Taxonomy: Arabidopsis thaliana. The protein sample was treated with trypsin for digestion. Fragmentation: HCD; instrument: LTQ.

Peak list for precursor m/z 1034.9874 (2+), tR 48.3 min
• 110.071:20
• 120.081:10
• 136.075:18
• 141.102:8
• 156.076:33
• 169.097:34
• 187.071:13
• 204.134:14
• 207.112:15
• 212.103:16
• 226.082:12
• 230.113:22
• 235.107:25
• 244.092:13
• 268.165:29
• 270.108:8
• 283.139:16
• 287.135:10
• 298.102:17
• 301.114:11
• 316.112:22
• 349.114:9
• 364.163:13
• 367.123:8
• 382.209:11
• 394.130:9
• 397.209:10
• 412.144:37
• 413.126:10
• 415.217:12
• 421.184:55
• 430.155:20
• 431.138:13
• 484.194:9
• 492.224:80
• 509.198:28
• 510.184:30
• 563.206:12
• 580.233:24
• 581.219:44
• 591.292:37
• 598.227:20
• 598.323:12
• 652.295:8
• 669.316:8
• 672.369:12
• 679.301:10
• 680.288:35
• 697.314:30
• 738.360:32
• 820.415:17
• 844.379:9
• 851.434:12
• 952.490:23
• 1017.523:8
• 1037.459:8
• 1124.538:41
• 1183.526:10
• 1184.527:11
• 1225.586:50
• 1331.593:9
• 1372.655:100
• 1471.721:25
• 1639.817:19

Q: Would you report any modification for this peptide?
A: Yes. Modification entry: carbamidomethylation on C18.

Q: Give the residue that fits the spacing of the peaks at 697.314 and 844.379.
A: The gap equals 147.065 and corresponds to phenylalanine (F), which has a residue mass of 147.068.

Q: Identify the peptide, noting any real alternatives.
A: EGENPAVFTGDTLFVAGC(cam)GK (99%)

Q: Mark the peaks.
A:
  120.08 immonium F
  141.10 int PA-CO
  169.10 int PA
  187.07 b2
  204.13 y2
  212.10 int NP
  226.08 int EN-H2O
  244.09 int EN
  268.17 int PAV
  283.14 int NPA
  298.10 b3-H2O
  301.11 int GEN
  316.11 b3
  364.16 y3
  382.21 int NPAV
  412.14 b4-H2O
  413.13 b4-NH3
  421.18 y4
  430.16 b4
  492.22 y5
  509.20 b5-H2O
  510.18 b5-NH3
  580.23 b6-H2O
  581.22 b6-NH3
  591.29 y6
  669.32 a7
  679.30 b7-H2O
  680.29 b7-NH3
  697.31 b7
  738.36 y7
  820.42 y16^2
  844.38 b8
  851.43 y8
  952.49 y9
  1124.54 y11
  1225.59 y12
  1331.59 b13
  1372.66 y13
  1471.72 y14
  1639.82 y16